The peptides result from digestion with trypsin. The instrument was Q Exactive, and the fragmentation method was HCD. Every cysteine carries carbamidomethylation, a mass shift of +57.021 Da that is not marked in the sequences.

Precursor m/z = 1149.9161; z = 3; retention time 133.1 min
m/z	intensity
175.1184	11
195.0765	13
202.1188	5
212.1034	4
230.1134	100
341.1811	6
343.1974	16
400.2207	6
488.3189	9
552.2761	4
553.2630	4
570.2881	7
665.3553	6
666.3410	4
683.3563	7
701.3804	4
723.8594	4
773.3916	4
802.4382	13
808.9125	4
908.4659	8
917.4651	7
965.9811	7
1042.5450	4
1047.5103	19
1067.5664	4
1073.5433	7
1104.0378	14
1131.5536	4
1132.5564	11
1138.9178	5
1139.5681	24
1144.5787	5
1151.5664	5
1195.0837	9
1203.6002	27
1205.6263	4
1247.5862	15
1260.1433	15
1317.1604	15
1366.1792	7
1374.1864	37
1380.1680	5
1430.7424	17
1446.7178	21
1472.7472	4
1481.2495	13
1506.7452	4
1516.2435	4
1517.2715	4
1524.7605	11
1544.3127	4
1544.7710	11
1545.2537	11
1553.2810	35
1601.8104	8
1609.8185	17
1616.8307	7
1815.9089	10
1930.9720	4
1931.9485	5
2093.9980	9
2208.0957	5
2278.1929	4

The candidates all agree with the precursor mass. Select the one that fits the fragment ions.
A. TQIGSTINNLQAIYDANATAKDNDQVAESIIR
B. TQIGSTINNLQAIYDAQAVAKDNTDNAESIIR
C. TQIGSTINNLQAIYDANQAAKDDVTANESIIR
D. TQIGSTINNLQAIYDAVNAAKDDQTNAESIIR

B, namely TQIGSTINNLQAIYDAQAVAKDNTDNAESIIR. The b and y ion matches total 25 for A, 33 for B, 25 for C and 26 for D.

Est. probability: 99%
Matched peaks: y1 (175.1184), y4 (488.3189), y7 (802.4382), y8 (917.4651), y10 (1132.5564), y11 (1247.5862), y13 (1446.7178), y13(2+) (723.8594), y14(2+) (773.3916), y15 (1616.8307), y15(2+) (808.9125), y17 (1815.9089), y17(2+) (908.4659), y18 (1930.9720), y18(2+) (965.9811), y19 (2093.9980), y19(2+) (1047.5103), y20(2+) (1104.0378), y21(2+) (1139.5681), y22(2+) (1203.6002), y23(2+) (1260.1433), y24(2+) (1317.1604), y25(2+) (1374.1864), y26(2+) (1430.7424), y27(2+) (1481.2495), y28(2+) (1524.7605), y29(2+) (1553.2810), y30(2+) (1609.8185), y30(3+) (1073.5433), b2 (230.1134), b3 (343.1974), b4 (400.2207), b7 (701.3804), b10 (1042.5450), y22-NH3(2+) (1195.0837), y27-NH3(2+) (1472.7472), y28-NH3(2+) (1516.2435), y29-NH3(2+) (1544.7710), b2-H2O (212.1034), b6-H2O (570.2881), a2 (202.1188)